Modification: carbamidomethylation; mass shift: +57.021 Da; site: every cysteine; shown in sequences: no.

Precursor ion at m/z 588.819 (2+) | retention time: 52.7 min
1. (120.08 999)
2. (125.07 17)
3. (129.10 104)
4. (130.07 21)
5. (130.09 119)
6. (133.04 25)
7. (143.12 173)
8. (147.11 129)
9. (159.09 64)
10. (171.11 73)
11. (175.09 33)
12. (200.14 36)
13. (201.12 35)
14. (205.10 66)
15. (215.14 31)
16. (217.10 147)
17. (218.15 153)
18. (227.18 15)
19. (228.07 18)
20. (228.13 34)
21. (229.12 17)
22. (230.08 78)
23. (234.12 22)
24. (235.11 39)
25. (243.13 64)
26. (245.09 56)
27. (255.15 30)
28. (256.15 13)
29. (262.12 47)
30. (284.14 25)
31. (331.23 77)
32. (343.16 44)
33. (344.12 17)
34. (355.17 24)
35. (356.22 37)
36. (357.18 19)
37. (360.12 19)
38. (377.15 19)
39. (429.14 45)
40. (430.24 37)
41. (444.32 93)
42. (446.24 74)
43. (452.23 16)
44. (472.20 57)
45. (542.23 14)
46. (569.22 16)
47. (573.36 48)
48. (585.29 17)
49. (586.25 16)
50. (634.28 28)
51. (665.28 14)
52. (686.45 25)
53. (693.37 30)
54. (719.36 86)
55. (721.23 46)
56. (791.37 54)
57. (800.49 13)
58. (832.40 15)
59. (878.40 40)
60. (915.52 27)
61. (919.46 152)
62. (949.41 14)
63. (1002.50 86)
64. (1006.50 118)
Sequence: FNDNLELLAK
Assignment confidence: firm, 99%
Calculated mass: 1175.6186 Da | Matched intensity: 59% | Cleavages seen: 8 of 9 | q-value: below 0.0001 | Stretches of unproven order: F1-N2
Identified fragments:
- imm(F), 120.08
- y2, 218.15
- y1, 147.11
- y1-NH3, 130.09
- y1-H2O, 129.10
- y4, 444.32
- internal ND, 230.08
- y3, 331.23
- internal LE, 243.13
- internal DNLE, 472.20
- b2-NH3, 245.09
- y5, 573.36
- b2, 262.12
- internal DNL, 343.16
- internal LEL, 356.22
- y2-H2O, 200.14
- y2-NH3, 201.12
- internal NL, 228.13
- internal LE-CO, 215.14
- y8, 915.52
- y6, 686.45
- a2, 234.12
- b3-NH3, 360.12
- b3, 377.15
- internal NLE, 357.18
- internal NDN, 344.12
- internal LL, 227.18
- y7, 800.49

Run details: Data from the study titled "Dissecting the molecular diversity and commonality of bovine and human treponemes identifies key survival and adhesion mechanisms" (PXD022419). Enzyme used for proteolysis: trypsin. Which instrument? Q Exactive.